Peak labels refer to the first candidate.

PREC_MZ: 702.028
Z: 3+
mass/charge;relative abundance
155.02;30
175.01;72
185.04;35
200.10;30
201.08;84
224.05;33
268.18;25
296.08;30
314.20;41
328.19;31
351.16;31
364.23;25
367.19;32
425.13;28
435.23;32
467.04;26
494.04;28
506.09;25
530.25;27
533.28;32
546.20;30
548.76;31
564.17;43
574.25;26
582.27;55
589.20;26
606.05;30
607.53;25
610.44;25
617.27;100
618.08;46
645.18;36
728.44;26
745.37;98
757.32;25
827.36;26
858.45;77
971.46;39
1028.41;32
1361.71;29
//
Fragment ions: 175.01 = y1 +R | 530.25 = y4 +LLE | 617.27 = y5 +S | 745.37 = y6 +Q | 858.45 = y7 +L | 971.46 = y8 +L | 1028.41 = y9 +G | 201.08 = b2 +EA | 314.20 = b3 +L | 728.44 = y6-NH3 | 1361.71 = y12-H2O | 296.08 = b3-H2O | 610.44 = b6-H2O | 506.09 = y9-H2O²⁺ or y9-NH3²⁺ | 618.08 = y5 M+1
Best hit: EALVSQPSS[Phospho]PGLLQSLLER
ID confidence: 0.60
Close rivals: EALVS[Phospho]QPSSPGLLQSLLER (confidence 0.25); EALVSQPS[Phospho]SPGLLQSLLER (confidence 0.15)
Protein: Lysine-specific demethylase 5C (Kdm5c, P41230)
Residues: 889-907

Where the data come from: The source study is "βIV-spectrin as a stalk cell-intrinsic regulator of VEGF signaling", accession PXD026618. Organism of origin: Mus musculus. The study asks how the cytoskeletal protein betaIV-spectrin regulates sprouting angiogenesis and VEGF receptor 2 signaling. Proteomes and phosphoproteomes of control and betaIV-spectrin knockdown (shRNA) mouse embryonic endothelial cells were compared by label-free LC-MS/MS. Sample details: material: endothelial cells; extract: phosphopeptide enrichment, Fe-NTA. Instrument = Orbitrap Fusion Lumos. Fragment tolerance: 0.5 m/z.